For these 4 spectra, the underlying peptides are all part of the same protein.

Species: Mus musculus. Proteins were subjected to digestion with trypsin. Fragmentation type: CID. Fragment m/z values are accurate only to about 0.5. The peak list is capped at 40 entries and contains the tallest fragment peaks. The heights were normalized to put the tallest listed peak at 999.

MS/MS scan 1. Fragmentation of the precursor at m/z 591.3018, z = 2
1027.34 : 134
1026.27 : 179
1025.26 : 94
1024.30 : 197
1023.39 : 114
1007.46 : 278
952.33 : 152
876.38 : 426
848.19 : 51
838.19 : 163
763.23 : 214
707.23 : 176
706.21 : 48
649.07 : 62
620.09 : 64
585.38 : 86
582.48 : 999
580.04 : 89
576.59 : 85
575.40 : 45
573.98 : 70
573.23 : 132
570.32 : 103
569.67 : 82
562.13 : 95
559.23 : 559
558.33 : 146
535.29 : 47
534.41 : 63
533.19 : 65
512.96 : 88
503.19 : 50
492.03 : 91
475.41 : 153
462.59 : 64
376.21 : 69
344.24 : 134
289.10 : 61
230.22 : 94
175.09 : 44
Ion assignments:
ion	m/z
y_1 +R	175.09
y_5	533.19
y_6 +S	620.09
y_7 +S	707.23
y_8 +M	838.19
b_1 +(+229.16)-N	344.24
b_2 +M	475.41
b_3 +S	562.13
b_4 +S	649.07
b_5 +G	706.21
b_6 +G	763.23
b_7 +L	876.38
b_8 +M	1007.46
y_2-NH3	289.10
precursor-H2O++	582.48
Proposed sequence: (+229.16)-NMSSGGLMR
ID confidence: confident, 99%

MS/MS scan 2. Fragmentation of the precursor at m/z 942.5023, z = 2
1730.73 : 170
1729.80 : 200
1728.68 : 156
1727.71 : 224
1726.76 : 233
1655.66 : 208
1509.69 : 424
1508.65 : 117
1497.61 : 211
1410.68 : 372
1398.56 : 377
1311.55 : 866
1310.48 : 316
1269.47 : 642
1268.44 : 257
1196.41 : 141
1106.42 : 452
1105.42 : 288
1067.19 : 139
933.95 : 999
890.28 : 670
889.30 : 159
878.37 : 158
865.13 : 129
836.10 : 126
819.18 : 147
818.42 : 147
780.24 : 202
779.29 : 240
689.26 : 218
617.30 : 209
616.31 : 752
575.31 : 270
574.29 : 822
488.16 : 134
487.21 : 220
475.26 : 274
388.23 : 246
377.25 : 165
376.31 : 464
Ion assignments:
ion	m/z
y_1 +K(+229.16)	376.31
y_2 +V	475.26
y_3 +V	574.29
y_4 +D	689.26
y_5 +E	818.42
y_8 +GTE	1105.42
y_9 +Y	1268.44
b_2 +(+229.16)-SA	388.23
b_3 +V	487.21
b_4 +E	616.31
b_5 +Y	779.29
b_6 +G	836.10
b_10	1310.48
b_12 +VV	1508.65
y_1 M+1	377.25
y_3 M+1	575.31
b_4 M+1	617.30
Proposed sequence: (+229.16)-SAVEYGTEEDVVK(+229.16)
ID confidence: confident, 99%

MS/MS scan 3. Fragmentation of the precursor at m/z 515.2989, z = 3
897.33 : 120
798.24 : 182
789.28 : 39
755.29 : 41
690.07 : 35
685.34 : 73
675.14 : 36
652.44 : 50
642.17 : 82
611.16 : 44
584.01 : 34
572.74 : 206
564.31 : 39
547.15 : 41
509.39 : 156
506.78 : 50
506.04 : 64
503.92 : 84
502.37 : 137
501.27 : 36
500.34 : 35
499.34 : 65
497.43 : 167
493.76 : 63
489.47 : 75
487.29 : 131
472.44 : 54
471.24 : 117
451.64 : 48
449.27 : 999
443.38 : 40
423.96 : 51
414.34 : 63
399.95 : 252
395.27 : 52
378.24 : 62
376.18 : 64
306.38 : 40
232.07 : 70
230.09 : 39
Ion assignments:
ion	m/z
y_3 +PQR	399.95
y_4 +M(+15.99)	547.15
y_6 +NQ	789.28
y_6++	395.27
y_7++ +L	451.64
y_8++ +V	501.27
b_5++	378.24
b_7++ +NQ	499.34
b_8++ +M(+15.99)	572.74
precursor-H2O+++	509.39
Proposed sequence: (+229.16)-LLSVLNQM(+15.99)PQR
ID confidence: confident, 99%

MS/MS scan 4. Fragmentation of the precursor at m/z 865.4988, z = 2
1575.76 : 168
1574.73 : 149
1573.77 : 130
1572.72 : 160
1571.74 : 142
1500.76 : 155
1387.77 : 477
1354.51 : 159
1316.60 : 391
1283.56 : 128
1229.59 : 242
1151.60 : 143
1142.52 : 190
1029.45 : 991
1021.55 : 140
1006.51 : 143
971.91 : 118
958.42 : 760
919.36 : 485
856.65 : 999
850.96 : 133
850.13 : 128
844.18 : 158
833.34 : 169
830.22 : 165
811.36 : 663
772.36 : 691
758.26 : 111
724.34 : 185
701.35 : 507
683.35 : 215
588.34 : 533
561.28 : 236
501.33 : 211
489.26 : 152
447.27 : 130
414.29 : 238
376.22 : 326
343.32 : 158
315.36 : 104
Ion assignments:
ion	m/z
y_1 +K(+229.16)	376.22
y_2 +A	447.27
y_3 +N	561.28
y_4 +Y	724.34
y_5 +S	811.36
y_6 +F	958.42
y_7 +A	1029.45
y_8 +I	1142.52
y_9 +S	1229.59
y_10 +S	1316.60
y_11 +A	1387.77
b_1 +(+229.16)-L	343.32
b_2 +A	414.29
b_3 +S	501.33
b_4 +S	588.34
b_5 +I	701.35
b_6 +A	772.36
b_7 +F	919.36
b_8 +S	1006.51
b_10 +YN	1283.56
b_11 +A	1354.51
b_5-H2O	683.35
b_9-H2O	1151.60
precursor-H2O++	856.65
Proposed sequence: (+229.16)-LASSIAFSYNAK(+229.16)
ID confidence: confident, 99%

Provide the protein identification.
Neurobeachin (Nbea, Q9EPN1).